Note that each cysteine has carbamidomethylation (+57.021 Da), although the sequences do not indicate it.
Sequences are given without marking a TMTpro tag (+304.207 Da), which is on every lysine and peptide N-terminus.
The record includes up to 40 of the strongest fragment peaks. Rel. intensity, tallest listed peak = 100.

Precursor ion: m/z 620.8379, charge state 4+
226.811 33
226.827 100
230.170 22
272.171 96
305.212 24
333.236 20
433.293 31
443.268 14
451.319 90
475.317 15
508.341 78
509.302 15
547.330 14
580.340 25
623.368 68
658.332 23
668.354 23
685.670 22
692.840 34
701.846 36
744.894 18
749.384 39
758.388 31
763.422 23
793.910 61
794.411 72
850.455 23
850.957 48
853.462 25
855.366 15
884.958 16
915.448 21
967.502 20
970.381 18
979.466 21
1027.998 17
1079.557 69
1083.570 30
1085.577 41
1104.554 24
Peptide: TFDTPTHPNSLALSADGK (confidence 0.99)
PTMs: only the fixed ones | Calculated mass: 2479.3204 Da | Share of listed intensity explained: 48% | Bonds covered: 11 of 17 | Precursor neutral mass: 2479.322 Da | Stretches of unproven order: T1-D3, T4-T6, P8-N9, S14-A15
Marked peaks: y1 = 451.319, y2 = 508.341, b12++ iso1 = 794.411, y3 = 623.368, b12++ = 793.910, b11-H2O++ = 749.384, b10++ = 701.846, b10-H2O++ = 692.840, b11++ = 758.388, tag ion = 305.212, b7 = 1104.554, b9++ = 658.332, b3 = 668.354, b13++ = 850.455, y5-H2O = 763.422, b6 = 967.502, b14-H2O++ = 884.958

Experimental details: The peptides come from proteins digested with trypsin. Data acquired on Orbitrap Fusion Lumos.